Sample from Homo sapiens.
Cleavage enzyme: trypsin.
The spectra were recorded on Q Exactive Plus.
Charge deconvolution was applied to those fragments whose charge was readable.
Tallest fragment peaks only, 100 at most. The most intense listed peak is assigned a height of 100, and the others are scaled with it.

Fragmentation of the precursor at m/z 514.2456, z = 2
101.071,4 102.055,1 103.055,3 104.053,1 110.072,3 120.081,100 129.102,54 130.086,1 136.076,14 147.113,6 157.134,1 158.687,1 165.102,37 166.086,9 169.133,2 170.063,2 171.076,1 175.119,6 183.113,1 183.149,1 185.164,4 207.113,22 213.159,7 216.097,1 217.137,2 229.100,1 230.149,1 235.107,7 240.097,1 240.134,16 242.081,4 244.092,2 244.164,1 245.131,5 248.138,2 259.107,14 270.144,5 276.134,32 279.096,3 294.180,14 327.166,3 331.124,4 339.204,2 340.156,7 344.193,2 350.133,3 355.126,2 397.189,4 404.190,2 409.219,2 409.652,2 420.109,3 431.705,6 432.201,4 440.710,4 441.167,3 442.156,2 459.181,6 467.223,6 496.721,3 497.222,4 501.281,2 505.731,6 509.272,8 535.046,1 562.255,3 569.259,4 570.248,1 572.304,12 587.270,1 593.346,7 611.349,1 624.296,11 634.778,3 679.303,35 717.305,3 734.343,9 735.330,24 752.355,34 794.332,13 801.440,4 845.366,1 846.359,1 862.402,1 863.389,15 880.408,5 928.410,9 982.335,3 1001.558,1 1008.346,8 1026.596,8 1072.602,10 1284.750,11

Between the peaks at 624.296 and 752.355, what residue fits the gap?
That is a gap of 128.059, so it matches glutamine (Q) (residue mass 128.059).

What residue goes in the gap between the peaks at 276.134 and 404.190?
Observed difference: 128.056. Matching residue: glutamine (Q). Residue mass: 128.059.

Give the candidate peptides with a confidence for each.
FQQDSQKF (0.99)

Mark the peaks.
{"166.086": "y1", "294.180": "y2", "509.272": "y4", "624.296": "y5", "752.355": "y6", "880.408": "y7", "440.710": "y7++", "276.134": "b2", "404.190": "b3", "862.402": "b7", "431.705": "b7++", "734.343": "y6-H2O", "735.330": "y6-NH3", "863.389": "y7-NH3", "432.201": "y7-NH3++", "259.107": "b2-NH3", "248.138": "a2", "505.731": "p-NH3++", "216.097": "int. SQ", "244.092": "int. QD", "331.124": "int. QDS", "344.193": "int. SQK", "459.181": "int. QQDS", "101.071": "imm Q", "120.081": "imm F"}